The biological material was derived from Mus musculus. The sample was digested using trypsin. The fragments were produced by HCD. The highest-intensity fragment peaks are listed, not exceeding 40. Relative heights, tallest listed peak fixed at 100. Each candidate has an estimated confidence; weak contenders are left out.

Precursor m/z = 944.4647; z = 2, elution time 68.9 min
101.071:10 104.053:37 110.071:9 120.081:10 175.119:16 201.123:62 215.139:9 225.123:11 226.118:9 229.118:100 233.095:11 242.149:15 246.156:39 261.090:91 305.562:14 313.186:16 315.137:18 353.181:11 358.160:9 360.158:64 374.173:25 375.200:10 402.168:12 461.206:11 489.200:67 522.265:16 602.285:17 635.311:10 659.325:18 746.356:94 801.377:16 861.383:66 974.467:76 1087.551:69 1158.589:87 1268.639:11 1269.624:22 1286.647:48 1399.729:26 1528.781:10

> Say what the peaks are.
175.119 y1
246.156 y2
375.200 y3
522.265 y4
659.325 y5
746.356 y6
861.383 y7
974.467 y8
1087.551 y9
1158.589 y10
1286.647 y11
1399.729 y12
1528.781 y13
229.118 b2
360.158 b3
489.200 b4
602.285 b5
801.377 b7
1268.639 y11-H2O
1269.624 y11-NH3
635.311 y11-NH3^2
201.123 a2
461.206 a4
233.095 ME-CO internal
242.149 LQ internal
261.090 ME internal
313.186 LQA internal
374.173 LME internal
101.071 Imm-Q
104.053 Imm-M
110.071 Imm-H
120.081 Imm-F

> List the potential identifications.
DLMELQALIDSHFEAR (very high)

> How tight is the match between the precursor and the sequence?
theoretical_mz=944.4671; error=-2.5 ppm.

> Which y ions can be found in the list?
y1, y2, y3, y4, y5, y6, y7, y8, y9, y10, y11, y12 and y13.